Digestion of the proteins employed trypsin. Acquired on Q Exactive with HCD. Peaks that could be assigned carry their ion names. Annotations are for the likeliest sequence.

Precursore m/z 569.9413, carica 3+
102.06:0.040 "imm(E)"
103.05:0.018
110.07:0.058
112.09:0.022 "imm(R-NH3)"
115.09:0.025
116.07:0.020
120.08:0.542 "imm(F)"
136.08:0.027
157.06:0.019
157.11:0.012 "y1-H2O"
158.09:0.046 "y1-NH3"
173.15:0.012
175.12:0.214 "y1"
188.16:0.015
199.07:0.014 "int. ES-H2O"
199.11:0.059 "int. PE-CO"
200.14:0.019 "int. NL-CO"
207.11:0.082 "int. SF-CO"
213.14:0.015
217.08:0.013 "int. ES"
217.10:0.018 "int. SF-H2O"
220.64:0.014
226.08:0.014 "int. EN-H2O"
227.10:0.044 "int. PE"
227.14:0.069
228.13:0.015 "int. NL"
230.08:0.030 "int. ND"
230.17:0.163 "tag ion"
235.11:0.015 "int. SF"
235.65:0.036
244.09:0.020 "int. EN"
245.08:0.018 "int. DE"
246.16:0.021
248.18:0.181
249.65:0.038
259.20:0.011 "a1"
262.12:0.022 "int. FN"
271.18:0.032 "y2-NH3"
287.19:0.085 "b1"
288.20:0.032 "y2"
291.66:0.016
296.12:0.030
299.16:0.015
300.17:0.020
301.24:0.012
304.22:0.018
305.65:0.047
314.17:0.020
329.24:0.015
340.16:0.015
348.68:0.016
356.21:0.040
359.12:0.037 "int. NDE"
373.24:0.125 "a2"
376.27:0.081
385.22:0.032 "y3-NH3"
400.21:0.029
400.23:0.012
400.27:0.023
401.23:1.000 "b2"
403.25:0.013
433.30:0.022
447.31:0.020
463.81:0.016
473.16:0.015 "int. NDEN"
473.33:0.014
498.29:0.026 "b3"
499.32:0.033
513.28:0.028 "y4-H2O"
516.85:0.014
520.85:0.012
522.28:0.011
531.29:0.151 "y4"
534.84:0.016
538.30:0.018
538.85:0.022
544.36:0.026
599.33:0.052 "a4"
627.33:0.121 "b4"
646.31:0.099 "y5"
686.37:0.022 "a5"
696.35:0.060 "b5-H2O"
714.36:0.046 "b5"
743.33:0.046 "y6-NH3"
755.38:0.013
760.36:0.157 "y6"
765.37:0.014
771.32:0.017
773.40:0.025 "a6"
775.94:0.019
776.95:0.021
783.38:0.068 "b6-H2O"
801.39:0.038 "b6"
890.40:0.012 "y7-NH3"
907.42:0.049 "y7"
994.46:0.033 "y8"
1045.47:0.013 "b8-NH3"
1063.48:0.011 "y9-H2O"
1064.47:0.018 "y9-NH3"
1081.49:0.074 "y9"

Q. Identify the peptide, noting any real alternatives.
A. [+229.1629]-GNPESSFNDENLR
Confidence: secure, 99%